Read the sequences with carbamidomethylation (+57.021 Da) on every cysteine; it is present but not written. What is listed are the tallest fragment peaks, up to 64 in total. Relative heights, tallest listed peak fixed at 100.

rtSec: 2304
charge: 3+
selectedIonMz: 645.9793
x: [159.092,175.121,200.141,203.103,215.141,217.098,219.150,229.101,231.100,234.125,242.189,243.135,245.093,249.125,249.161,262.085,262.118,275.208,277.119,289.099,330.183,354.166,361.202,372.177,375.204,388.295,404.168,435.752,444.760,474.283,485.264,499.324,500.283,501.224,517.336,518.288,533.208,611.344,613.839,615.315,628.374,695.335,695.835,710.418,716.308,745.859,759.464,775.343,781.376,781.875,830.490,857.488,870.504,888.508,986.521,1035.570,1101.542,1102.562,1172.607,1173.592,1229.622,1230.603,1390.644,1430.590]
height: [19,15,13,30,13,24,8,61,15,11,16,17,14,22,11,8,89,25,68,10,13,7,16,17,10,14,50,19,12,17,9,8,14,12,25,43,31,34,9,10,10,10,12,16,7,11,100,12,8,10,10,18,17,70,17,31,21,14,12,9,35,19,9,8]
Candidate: FNIATCGADEFVHLWR
Reliability: 0.99
PTMs: only the fixed ones; Formula: C88H126N24O24S; Monoisotopic mass: 1934.9098 Da; Explained intensity: 32%; Bonds covered: 14 of 15; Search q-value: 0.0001; Neutral mass: 1934.916 Da; Residues whose order the peaks leave open: F1-N2
Fragment ions: 159.092 = immonium W, 175.121 = y1, 234.125 = a2, 245.093 = b2-NH3, 262.118 = b2, 289.099 = internal-CGA, 361.202 = y2, 375.204 = b3, 474.283 = y3, 485.264 = y7-NH3 2+, 611.344 = y4, 615.315 = y10 2+, 695.335 = y11 2+, 695.835 = y11 2+ isotope, 710.418 = y5, 745.859 = y12 2+, 781.376 = y13 2+, 781.875 = y13 2+ isotope, 857.488 = y6, 986.521 = y7, 1101.542 = y8, 1172.607 = y9, 1229.622 = y10

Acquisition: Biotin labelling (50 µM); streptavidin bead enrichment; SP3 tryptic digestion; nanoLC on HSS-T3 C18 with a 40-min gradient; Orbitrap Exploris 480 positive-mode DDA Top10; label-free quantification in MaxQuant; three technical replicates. Recorded for this sample: organism: Plasmodium falciparum; strain: NF54; extract: streptavidin pull-down of biotinylated proteins; method: nanoLC-MS/MS Orbitrap Exploris 480 DDA positive mode. Cleavage enzyme: trypsin. Fragmentation used: HCD.